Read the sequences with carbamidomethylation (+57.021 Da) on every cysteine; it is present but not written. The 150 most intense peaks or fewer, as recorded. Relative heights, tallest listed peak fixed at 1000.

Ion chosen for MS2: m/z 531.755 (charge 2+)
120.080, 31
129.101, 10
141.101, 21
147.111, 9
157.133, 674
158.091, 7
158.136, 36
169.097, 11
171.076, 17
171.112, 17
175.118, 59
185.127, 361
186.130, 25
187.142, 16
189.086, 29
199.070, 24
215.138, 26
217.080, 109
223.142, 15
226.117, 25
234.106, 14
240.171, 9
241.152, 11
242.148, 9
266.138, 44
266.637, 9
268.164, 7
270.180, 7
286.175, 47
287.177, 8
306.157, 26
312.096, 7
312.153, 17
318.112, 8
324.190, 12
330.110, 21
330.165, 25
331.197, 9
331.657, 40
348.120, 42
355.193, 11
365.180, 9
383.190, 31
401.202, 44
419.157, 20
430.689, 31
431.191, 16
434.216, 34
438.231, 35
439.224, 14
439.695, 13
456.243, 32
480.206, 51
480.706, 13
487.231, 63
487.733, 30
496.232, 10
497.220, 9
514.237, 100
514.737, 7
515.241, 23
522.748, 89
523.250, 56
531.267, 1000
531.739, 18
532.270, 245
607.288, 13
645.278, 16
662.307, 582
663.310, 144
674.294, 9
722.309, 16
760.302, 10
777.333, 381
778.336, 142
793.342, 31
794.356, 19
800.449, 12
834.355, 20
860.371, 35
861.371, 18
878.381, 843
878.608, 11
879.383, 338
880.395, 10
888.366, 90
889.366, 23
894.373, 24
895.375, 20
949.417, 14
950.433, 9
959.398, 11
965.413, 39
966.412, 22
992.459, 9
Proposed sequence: ALTDMPQMR
Certainty: 0.99
Modifications: none
Formula: C43H75N13O14S2
Matched intensity: 68%
Backbone bonds with an ion: 8 of 8
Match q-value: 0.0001
Protein: Fibrinogen alpha chain (FGA, P02671)
Taxon: Homo sapiens
Measured neutral mass: 1061.495 Da
Residues the ladder does not order: none
Assignments: 157.133 a2 | 158.091 y1-NH3 | 158.136 a2 iso1 | 175.118 y1 | 185.127 b2 | 186.130 b2 iso1 | 187.142 int(LT-CO) | 189.086 int(TD-CO) | 199.070 int(TD-H2O) | 215.138 int(LT) | 217.080 int(TD) | 226.117 int(PQ) | 266.138 y4^2+ | 266.637 y4^2+ iso1 | 268.164 b3-H2O | 286.175 b3 | 287.177 b3 iso1 | 306.157 y2 | 312.153 int(LTD-H2O) | 330.110 int(TDM-H2O) | 330.165 int(LTD) | 331.657 y5^2+ | 348.120 int(TDM) | 383.190 b4-H2O | 401.202 b4 | 430.689 y7-H2O^2+ | 431.191 y7-H2O^2+ iso1 | 434.216 y3 | 439.695 y7^2+ | 487.231 y8-H2O^2+ | 487.733 y8-H2O^2+ iso1 | 496.232 y8^2+ | 522.748 precursor-H2O^2+ | 523.250 precursor-H2O^2+ iso1 | 645.278 y5-NH3 | 662.307 y5 | 663.310 y5 iso1 | 760.302 y6-NH3 | 777.333 y6 | 778.336 y6 iso1 | 860.371 y7-H2O | 861.371 y7-H2O iso1 | 878.381 y7 | 879.383 y7 iso1
Probably mixed in: IGVADVDMSR (2+), giving 171.112 b2 | 270.180 b3 | 456.243 b5 | 722.309 y6 | 793.342 y7

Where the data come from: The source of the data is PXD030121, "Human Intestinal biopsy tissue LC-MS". Source organism: Homo sapiens. Sample details: material: colon biopsy tissue; clinical group: severe ulcerative colitis; treatment: none (no infliximab history). The peptides result from digestion with trypsin. Mass spectrometer: Orbitrap Exploris 480. Fragmentation method: HCD.